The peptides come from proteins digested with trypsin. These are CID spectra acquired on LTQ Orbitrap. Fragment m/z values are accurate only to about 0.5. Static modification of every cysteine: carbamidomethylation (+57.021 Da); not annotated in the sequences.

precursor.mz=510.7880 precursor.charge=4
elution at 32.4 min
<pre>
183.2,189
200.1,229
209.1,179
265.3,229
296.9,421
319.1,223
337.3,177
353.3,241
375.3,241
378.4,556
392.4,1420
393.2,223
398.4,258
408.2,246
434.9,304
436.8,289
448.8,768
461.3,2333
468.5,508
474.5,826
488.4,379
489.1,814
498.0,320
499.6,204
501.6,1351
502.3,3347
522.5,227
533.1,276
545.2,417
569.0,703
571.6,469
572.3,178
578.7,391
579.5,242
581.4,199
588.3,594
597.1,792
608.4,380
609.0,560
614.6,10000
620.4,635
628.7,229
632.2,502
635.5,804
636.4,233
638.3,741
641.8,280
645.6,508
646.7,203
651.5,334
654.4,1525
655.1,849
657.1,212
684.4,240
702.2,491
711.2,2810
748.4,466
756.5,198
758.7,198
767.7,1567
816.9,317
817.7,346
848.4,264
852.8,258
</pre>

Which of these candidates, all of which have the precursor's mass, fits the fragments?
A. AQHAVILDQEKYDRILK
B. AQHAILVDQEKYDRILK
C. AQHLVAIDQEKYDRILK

A. b and y ions matched to peaks: 24 for A, 20 for B and 21 for C.

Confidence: confident, 99%
Annotation: 200.1 b2 | 319.1 b3-H2O | 337.3 b3 | 392.4 y9-H2O+++ | 408.2 b4 | 474.5 y11+++ | 489.1 b9++ | 614.6 y15+++ | 620.4 b6 | 654.4 y10++ | 711.2 y11++ | 767.7 y12++ | 816.9 y13++ | 848.4 b8